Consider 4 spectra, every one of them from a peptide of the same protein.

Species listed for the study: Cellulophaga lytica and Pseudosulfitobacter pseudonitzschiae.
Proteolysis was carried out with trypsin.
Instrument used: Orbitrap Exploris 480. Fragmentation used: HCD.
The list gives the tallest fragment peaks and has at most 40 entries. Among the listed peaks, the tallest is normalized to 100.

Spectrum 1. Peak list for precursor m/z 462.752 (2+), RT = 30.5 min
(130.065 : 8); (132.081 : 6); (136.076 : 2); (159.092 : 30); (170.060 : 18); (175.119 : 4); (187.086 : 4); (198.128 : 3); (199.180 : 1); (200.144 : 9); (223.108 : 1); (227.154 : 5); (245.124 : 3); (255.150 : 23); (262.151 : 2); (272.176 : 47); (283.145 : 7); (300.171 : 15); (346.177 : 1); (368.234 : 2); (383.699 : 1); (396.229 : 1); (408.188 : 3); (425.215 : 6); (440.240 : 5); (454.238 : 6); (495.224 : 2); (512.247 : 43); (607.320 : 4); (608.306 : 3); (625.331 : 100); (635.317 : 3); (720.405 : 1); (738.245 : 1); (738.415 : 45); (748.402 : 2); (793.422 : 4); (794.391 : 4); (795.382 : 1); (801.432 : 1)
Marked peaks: 175.12 [y1+ +R], 262.15 [y2+ +S], 425.22 [y3+ +Y], 512.25 [y4+ +S], 625.33 [y5+ +I], 738.42 [y6+ +L], 300.17 [b2+ +WL], 245.12 [y2-NH3+], 408.19 [y3-NH3+], 495.22 [y4-NH3+], 607.32 [y5-H2O+], 608.31 [y5-NH3+], 720.41 [y6-H2O+], 272.18 [a2+], 454.24 [parent-NH3++], 136.08 [immonium Y], 159.09 [immonium W]
Hits:
1. WLISYSR: firm

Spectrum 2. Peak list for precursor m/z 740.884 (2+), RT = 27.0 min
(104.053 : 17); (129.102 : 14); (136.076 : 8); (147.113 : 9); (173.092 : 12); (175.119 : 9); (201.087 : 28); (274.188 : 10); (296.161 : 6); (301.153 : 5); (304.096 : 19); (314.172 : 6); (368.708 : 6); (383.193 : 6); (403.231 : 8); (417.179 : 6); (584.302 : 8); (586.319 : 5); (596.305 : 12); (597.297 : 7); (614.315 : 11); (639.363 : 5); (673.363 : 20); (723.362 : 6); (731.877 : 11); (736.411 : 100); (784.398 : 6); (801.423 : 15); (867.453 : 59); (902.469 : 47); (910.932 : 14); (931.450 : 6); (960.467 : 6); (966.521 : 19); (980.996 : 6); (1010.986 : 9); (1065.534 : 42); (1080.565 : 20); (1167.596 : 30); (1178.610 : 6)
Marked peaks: 175.12 [y1+ +R], 274.19 [y2+ +V], 403.23 [y3+ +E], 639.36 [y5+ +HV], 736.41 [y6+ +P], 368.71 [y6++], 867.45 [y7+ +M], 966.52 [y8+ +V], 1080.57 [y9+ +N], 1167.60 [y10+ +S], 584.30 [y10++], 201.09 [b2+ +EA], 314.17 [b3+ +L], 614.32 [b6+ +SNV], 296.16 [b3-H2O+], 383.19 [b4-H2O+], 596.31 [b6-H2O+], 173.09 [a2+], 586.32 [a6+], 731.88 [parent-H2O++], 301.15 [internal SNV], 104.05 [immonium M]
Hits:
1. EALSNVMPHVEVR: firm

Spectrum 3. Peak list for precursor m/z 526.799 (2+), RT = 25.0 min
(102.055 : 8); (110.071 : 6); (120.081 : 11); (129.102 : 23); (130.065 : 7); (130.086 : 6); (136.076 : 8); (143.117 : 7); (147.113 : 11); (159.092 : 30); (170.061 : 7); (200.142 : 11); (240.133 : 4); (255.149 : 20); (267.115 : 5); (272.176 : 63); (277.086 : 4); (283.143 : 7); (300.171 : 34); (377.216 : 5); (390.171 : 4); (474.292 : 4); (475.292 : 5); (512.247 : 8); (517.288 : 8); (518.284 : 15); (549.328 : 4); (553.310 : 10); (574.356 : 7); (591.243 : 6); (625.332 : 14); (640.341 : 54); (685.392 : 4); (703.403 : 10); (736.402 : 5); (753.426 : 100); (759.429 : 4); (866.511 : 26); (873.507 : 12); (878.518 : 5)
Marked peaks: 147.11 [y1+ +K], 553.31 [y4+ +YSR], 640.34 [y5+ +S], 753.43 [y6+ +I], 377.22 [y6++], 866.51 [y7+ +L], 300.17 [b2+ +WL], 129.10 [y1-H2O+], 130.09 [y1-NH3+], 736.40 [y6-NH3+], 272.18 [a2+], 518.28 [parent-NH3++], 136.08 [immonium Y], 159.09 [immonium W]
Hits:
1. WLISYSRK: firm

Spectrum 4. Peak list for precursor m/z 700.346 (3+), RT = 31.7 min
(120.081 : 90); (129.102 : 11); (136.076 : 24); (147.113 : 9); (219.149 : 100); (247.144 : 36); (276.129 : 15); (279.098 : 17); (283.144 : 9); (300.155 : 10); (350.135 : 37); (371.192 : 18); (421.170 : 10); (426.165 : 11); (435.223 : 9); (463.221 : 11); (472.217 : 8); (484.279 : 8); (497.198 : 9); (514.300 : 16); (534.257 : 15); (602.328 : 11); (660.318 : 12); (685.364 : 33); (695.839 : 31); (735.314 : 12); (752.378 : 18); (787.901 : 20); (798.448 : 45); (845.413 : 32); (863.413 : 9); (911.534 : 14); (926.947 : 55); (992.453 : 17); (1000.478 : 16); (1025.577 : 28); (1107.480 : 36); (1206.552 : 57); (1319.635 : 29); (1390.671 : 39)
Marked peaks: 147.11 [y1+ +K], 735.31 [y6+], 863.41 [y7+ +K], 992.45 [y8+ +E], 1107.48 [y9+ +D], 1206.55 [y10+ +V], 1319.64 [y11+ +I], 660.32 [y11++], 1390.67 [y12+ +A], 695.84 [y12++], 752.38 [y13++ +I], 787.90 [y14++ +A], 845.41 [y15++ +D], 926.95 [y16++ +Y], 1000.48 [y17++ +F], 247.14 [b2+ +VF], 129.10 [y1-H2O+], 219.15 [a2+], 279.10 [internal YD], 300.16 [internal DAI], 350.14 [internal YDA], 371.19 [internal DAIA], 426.17 [internal FYD], 463.22 [internal YDAI], 120.08 [immonium F], 136.08 [immonium Y]
Hits:
1. VFYDAIAIVDEKNTDEEK: firm

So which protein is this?
Small ribosomal subunit protein uS7 (rpsG, F0REY9, Cellulophaga lytica).

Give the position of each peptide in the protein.
VFYDAIAIVDEKNTDEEK (41-58), EALSNVMPHVEVR (66-78), WLISYSR (105-111), WLISYSRK (105-112).

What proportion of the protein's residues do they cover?
Covered residues: 39/158 (25%).